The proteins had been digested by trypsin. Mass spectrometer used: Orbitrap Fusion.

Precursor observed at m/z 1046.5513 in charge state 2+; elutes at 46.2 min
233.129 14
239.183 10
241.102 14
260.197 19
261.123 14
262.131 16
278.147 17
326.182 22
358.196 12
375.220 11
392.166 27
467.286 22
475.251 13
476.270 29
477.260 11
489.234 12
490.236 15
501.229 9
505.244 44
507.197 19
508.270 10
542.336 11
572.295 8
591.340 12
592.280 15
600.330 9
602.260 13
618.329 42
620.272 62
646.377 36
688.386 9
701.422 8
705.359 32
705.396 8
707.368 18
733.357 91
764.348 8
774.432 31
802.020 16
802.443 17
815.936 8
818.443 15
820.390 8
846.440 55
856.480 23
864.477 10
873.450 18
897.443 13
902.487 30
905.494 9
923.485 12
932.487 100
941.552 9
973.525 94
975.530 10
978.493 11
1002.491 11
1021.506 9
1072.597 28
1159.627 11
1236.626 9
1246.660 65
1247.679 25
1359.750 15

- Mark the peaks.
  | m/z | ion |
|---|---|
| 932.487 | y(17)^2 |
| 973.525 | y(9) |
| 733.357 | b(6) |
| 1246.660 | y(12) |
| 620.272 | b(5) |
| 846.440 | b(7) |
| 505.244 | IPYM internal |
| 618.329 | PYMLI internal |
| 646.377 | y(6) |
| 705.359 | a(6) |
| 774.432 | y(7) |
| 902.487 | y(8) |
| 476.270 | y(4) |
| 1072.597 | y(10) |
| 260.197 | y(2) |
| 802.443 | y(15)^2 |
| 1359.750 | y(13) |
| 592.280 | a(5) |
| 818.443 | a(7) |
| 233.129 | PY-CO internal |
| 261.123 | PY internal |
| 602.260 | b(5)-H2O |
| 489.234 | b(4) |
| 358.196 | y(3)-NH3 |
| 923.485 | y(17)-H2O^2 |
| 375.220 | y(3) |
| 1002.491 | b(9)-H2O |
| 1159.627 | y(11) |

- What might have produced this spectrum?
  #1 DIPYMLISSVAQQGLTDLK [0.99]

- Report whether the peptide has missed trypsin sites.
  It has none.